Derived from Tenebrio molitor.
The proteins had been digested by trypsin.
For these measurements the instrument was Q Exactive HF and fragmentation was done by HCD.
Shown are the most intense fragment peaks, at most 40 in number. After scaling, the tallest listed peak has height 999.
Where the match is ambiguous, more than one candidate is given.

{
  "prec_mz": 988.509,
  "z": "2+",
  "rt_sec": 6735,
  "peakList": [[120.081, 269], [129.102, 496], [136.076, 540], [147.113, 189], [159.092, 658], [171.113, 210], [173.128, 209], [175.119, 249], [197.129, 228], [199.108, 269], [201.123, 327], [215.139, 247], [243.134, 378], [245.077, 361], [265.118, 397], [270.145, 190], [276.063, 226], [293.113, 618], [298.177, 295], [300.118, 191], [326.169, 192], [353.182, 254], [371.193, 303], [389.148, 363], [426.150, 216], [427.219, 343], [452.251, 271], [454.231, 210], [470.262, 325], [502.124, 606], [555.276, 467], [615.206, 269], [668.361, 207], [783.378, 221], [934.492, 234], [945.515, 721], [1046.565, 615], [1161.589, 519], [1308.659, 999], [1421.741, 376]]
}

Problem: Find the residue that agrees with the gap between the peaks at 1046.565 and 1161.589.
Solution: A residue mass of 115.027, that of aspartate (D), matches the observed gap of 115.024.

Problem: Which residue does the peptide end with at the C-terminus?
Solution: Arginine (R)

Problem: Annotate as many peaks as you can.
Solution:
y11: 1308.659
y8: 945.515
y9: 1046.565
y10: 1161.589
b5: 555.276
y12: 1421.741
b4: 427.219
internal VEQI: 470.262
internal EQI: 371.193
b3: 298.177
imm F: 120.081
b2: 199.108
internal EQI-H2O: 353.182
y1: 175.119
a2: 171.113
internal PVEQ: 454.231
b6: 668.361
internal PVE: 326.169

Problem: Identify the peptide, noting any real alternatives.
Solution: TPVEQIFDTPFEAQVVR (secure, 99%)

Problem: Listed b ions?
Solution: b2, b3, b4, b5 and b6.